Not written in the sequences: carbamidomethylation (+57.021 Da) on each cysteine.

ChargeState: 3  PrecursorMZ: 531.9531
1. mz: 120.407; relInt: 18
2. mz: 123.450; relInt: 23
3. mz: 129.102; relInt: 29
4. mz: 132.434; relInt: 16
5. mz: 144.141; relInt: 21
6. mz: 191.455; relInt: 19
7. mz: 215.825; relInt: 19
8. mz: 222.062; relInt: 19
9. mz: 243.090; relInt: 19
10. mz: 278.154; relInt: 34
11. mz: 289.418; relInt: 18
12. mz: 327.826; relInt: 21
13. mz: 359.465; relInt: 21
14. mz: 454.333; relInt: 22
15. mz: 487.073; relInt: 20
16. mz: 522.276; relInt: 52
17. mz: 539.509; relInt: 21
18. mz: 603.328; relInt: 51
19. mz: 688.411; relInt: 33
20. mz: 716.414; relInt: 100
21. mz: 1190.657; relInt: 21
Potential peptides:
1. DLRFAIINEPFKM, probability 90%
Molecular formula: C74H116N18O19S; Calculated mass: 1592.8385 Da; Mass error: -0.6 ppm; Taxon: Trichoplusia ni; Neutral mass: 1592.837 Da; Residues the ladder does not order: D1-A5, I7-E9, P10-F11, K12-M13
Ion assignments: 716.414 -> b6; 522.276 -> y4; 603.328 -> b5; 278.154 -> y2; 688.411 -> a6

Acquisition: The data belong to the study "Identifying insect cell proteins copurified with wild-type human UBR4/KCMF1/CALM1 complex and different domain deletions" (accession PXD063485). Sample organism: Trichoplusia ni. The digestion used Asp-N. These are HCD spectra acquired on Orbitrap Exploris 480.